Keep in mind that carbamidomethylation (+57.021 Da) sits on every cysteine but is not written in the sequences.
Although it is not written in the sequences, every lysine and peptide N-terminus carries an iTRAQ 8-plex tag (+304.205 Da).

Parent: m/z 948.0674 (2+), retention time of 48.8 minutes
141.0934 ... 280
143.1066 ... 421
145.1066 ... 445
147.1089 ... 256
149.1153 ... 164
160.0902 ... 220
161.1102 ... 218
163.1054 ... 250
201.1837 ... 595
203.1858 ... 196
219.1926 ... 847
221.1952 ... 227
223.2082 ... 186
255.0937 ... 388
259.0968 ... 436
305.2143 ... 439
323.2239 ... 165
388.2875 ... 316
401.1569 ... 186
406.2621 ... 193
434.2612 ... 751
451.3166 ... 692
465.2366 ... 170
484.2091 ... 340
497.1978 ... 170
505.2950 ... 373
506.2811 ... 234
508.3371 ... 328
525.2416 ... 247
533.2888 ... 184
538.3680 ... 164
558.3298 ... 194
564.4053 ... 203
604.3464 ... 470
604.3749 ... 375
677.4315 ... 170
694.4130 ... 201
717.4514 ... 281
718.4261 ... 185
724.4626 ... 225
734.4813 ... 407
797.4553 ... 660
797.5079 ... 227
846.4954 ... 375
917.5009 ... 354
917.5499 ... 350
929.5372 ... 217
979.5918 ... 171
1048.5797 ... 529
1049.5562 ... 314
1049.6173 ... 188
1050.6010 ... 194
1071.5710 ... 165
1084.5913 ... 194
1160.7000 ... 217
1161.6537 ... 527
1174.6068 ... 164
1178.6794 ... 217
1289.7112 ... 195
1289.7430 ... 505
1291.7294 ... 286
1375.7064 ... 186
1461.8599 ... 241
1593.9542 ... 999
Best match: EAVLEAMLKPVS
Match confidence: very strong, 99%
Runners-up: none close
PTMs: only the fixed ones
Calculated monoisotopic mass: 1894.1059 Da
Precursor error: +7.6 ppm
Bonds covered: 8 of 11
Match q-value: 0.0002
Observed mass: 1894.120 Da
Order not fixed by the main ion series: A6-M7, P10-S12
Annotation:
tag ion 305.2143
a1 406.2621
b1 434.2612
b2 505.2950
b3 604.3749
int MLK 677.4315
b4 717.4514
y4 734.4813
b5 846.4954
b7 1048.5797
y7 1049.6173
b8 1161.6537
y8 1178.6794
y11 1461.8599
b9 1593.9542

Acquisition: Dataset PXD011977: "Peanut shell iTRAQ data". organism=Arachis hypogaea. The sample: run type: fraction series; material: shell; extract: high-pH reversed-phase peptide fraction; itraq channels: mixed treatment conditions. Peptides were produced with trypsin as the protease. Data acquired on TripleTOF 5600.